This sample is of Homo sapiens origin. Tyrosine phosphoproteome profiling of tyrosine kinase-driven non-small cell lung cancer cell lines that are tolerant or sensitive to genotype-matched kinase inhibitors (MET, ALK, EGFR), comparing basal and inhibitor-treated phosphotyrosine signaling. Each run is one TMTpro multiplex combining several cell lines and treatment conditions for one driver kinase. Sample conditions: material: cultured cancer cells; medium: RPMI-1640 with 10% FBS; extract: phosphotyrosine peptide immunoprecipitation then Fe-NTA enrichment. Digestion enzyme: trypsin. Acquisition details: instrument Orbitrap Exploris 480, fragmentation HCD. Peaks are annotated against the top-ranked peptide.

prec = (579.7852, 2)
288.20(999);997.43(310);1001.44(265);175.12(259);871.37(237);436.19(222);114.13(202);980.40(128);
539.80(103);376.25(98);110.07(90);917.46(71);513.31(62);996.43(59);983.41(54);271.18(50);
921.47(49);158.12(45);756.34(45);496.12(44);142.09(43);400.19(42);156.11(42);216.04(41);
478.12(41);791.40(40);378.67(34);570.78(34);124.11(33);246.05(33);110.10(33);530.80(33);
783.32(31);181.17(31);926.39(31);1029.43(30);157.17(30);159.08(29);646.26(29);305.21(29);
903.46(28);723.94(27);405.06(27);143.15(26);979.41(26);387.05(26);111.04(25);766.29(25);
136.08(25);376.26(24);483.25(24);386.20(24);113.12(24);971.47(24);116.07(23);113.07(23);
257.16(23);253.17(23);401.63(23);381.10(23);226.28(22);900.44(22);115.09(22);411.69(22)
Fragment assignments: 175.12 y1; 271.18 y2-NH3; 288.20 y2; 305.21 intact tag; 376.25 b1; 496.12 internal C(+57.02)S(+79.97)PA; 530.80 parent-H3PO4²⁺; 570.78 parent-H2O²⁺; 766.29 y6-NH3; 783.32 y6; 871.37 b5
Peptide call: (+304.21)-AC(+57.02)S(+79.97)PALR
P(correct): 75%
Competing matches: none close
Measured neutral mass: 1157.556 Da